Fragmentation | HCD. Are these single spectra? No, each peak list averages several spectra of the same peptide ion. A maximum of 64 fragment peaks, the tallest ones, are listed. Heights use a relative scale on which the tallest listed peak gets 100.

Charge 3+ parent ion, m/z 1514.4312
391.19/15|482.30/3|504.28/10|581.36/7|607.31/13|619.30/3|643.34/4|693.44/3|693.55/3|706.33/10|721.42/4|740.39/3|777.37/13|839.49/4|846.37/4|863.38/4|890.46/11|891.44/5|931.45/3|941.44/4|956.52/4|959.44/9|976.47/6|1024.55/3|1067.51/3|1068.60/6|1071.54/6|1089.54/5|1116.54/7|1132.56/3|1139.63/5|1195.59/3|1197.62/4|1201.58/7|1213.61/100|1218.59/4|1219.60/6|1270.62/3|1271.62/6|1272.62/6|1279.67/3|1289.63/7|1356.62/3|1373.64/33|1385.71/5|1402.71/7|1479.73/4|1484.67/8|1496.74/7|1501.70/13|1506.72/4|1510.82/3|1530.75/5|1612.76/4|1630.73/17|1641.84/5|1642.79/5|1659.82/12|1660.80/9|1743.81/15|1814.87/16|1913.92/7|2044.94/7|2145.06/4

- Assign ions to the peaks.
  - 391.19: y3
- 504.28: y4
- 619.30: y5
- 706.33: y6
- 777.37: y7
- 890.46: y8
- 1116.54: y10
- 1213.61: y11
- 607.31: y11^2+
- 1373.64: y12
- 1501.70: y13
- 1630.73: y14
- 1743.81: y15
- 1814.87: y16
- 1913.92: y17
- 2044.94: y18
- 863.38: b8
- 976.47: b9
- 1089.54: b10
- 1218.59: b11
- 1289.63: b12
- 1402.71: b13
- 1530.75: b14
- 1659.82: b15
- 1195.59: y11-H2O
- 1356.62: y12-NH3
- 1484.67: y13-NH3
- 846.37: b8-NH3
- 959.44: b9-NH3
- 1071.54: b10-H2O
- 1201.58: b11-NH3
- 1271.62: b12-H2O
- 1272.62: b12-NH3
- 1385.71: b13-NH3
- 1641.84: b15-H2O
- 1642.79: b15-NH3
- 482.30: internal-PLTGI
- 581.36: internal-PLTGIV
- 1219.60: b11 isotope
- 1660.80: b15 isotope

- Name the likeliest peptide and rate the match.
  GFTLNSNEILEALQEPLTGIVSAVMVALEQC[Carbamidomethyl]PPELASDISER
ID confidence: very high, 99%
Next best: n/a

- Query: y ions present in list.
  y3, y4, y5, y6, y7, y8, y10, y11, y12, y13, y14, y15, y16, y17 and y18.

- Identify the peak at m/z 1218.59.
  m/z 1218.59 is labelled b11, which refers to the first 11 residues (GFTLNSNEILE), charge 1+.

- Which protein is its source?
  Cell shape-determining protein MreB (mreB, P0A9X4), residues 248 to 289.

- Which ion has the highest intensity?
  Peak m/z 1213.61 -> y11: the last 11 residues (PPELASDISER), charge 1+.